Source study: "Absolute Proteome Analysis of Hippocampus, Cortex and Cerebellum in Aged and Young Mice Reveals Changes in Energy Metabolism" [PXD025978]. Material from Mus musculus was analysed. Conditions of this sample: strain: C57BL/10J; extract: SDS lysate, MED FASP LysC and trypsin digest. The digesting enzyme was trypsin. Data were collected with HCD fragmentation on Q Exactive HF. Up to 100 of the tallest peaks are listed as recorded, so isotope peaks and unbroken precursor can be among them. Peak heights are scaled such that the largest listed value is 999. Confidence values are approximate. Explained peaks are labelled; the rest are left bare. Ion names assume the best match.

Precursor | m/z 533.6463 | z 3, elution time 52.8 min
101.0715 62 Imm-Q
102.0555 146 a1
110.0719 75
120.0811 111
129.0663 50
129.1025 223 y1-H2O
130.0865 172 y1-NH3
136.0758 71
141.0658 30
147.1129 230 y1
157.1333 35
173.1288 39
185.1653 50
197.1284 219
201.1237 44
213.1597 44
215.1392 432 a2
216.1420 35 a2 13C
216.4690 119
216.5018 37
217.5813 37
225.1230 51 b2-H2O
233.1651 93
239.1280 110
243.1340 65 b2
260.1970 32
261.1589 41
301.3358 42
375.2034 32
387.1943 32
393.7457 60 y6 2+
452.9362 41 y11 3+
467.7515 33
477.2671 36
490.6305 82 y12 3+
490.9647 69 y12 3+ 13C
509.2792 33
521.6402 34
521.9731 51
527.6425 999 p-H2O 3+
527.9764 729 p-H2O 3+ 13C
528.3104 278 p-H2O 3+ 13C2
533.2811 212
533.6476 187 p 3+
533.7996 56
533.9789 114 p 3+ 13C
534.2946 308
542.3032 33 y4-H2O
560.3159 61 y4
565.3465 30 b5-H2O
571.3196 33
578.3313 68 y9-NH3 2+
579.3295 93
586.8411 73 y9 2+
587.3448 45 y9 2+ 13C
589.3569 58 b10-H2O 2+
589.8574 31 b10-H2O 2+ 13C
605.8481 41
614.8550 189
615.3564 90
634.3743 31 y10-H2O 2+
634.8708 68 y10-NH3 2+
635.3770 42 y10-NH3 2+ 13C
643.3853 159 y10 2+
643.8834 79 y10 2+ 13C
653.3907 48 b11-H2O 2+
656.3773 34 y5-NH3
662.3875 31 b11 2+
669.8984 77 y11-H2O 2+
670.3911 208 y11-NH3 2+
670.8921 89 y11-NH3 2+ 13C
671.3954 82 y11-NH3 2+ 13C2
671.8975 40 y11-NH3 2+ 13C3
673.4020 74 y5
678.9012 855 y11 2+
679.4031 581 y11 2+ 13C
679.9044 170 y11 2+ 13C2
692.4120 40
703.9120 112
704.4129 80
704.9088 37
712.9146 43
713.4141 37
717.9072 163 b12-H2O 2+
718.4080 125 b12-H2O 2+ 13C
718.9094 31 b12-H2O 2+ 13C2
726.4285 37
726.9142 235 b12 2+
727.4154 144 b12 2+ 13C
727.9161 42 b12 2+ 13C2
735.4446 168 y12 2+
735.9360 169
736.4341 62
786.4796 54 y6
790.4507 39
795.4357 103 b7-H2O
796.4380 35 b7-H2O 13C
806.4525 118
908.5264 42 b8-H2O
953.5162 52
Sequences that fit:
* ELALRTELIRQEK	0.99
Chemical formula: C69H123N21O22
Monoisotopic mass: 1597.9152 Da
Share of listed intensity explained: 71%
From protein: Spectrin beta chain (Sptbn2, Q68FG2)